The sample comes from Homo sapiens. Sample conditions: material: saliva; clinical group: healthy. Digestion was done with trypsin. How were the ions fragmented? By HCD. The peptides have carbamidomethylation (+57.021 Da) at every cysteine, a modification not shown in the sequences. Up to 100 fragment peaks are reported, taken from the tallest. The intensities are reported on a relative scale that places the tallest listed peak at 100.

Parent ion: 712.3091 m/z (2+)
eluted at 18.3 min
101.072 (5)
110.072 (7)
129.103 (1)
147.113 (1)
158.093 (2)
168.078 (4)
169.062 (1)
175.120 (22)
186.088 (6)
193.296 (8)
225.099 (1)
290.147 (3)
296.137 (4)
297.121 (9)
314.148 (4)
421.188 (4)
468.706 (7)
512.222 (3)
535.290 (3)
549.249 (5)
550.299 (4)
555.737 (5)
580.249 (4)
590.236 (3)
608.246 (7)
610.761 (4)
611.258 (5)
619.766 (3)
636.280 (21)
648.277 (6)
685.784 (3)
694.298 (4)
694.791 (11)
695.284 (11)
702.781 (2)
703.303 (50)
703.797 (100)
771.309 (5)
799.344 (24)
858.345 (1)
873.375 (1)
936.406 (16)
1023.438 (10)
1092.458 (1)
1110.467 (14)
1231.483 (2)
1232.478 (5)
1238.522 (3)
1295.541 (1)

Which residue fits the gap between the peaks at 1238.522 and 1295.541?
Gap 57.019: glycine (G), residue mass 57.021.

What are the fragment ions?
{"y1 +R": 175.120, "y2 +D": 290.147, "y3 +M": 421.188, "y4 +Q": 549.249, "y5 +S": 636.280, "y6 +Y": 799.344, "y7 +H": 936.406, "y7++": 468.706, "y8 +S": 1023.438, "y8++": 512.222, "y9 +S": 1110.467, "y9++": 555.737, "y10 +Q": 1238.522, "y10++": 619.766, "y11 +G": 1295.541, "y11++": 648.277, "b2 +QG": 186.088, "b3 +Q": 314.148, "y9-H2O": 1092.458, "y10-H2O++": 610.761, "y10-NH3++": 611.258, "b2-H2O": 168.078, "b2-NH3": 169.062, "b3-H2O": 296.137, "b3-NH3": 297.121, "b6-NH3": 608.246, "b7-NH3": 771.309, "b8-NH3": 858.345, "b11-H2O": 1231.483, "b11-NH3": 1232.478, "a1": 101.072, "a2": 158.093, "precursor-H2O++": 703.303, "precursor-NH3++": 703.797, "SH internal": 225.099, "Imm-H": 110.072}

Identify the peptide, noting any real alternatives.
QGQSSHYSQMDR
Est. probability: 0.99
Lower-ranked matches: none

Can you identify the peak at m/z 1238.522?
Peak m/z 1238.522 -> y10: the last 10 residues (QSSHYSQMDR), charge 1+.

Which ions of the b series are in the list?
b2 and b3.

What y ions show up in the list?
y1, y2, y3, y4, y5, y6, y7, y8, y9, y10 and y11.